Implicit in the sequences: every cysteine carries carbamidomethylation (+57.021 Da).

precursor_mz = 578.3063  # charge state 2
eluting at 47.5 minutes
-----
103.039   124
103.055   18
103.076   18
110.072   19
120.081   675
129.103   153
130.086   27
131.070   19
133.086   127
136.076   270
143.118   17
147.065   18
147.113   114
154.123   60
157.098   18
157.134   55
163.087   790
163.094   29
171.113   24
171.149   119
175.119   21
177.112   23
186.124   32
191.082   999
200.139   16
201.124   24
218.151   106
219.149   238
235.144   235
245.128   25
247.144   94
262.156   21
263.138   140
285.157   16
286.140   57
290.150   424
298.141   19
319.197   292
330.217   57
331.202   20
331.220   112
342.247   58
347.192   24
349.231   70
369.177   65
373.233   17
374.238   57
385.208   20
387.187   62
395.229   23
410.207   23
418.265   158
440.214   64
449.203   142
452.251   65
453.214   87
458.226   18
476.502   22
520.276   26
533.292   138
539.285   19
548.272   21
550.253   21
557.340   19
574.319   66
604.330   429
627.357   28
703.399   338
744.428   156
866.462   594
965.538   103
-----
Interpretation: (carb)-FVYVADVTAK
Reliability: 90%
PTMs: carbamylation on the N-terminus
Elemental formula: C54H82N12O16
Calculated mass: 1154.5972 Da
Precursor error: +0.8 ppm
Matched intensity: 75%
Cleavages seen: 9 of 9
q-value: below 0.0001
Source protein: Serum paraoxonase/lactonase 3 (Pon3, Q62087)
Organism: Mus musculus
Observed mass: 1154.598 Da
Stretches of unproven order: none
Peak identities:
147.113,y1+ +K
218.151,y2+ +A
319.197,y3+ +T
418.265,y4+ +V
533.292,y5+ +D
604.330,y6+ +A
703.399,y7+ +V
866.462,y8+ +Y
965.538,y9+ +V
191.082,b1+ +(carb)-F
290.150,b2+ +V
453.214,b3+ +Y
129.103,y1-H2O+
130.086,y1-NH3+
200.139,y2-H2O+
201.124,y2-NH3+
163.087,a1+
262.156,a2+
143.118,int VA-CO
171.113,int VA
235.144,int VY-CO
263.138,int VY
286.140,int VAD
385.208,int VADV
387.187,int ADVT
449.203,int YVAD
120.081,immonium F
136.076,immonium Y

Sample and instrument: Species of origin: Mus musculus. For digestion, trypsin was used. The peptide ions were fragmented by HCD.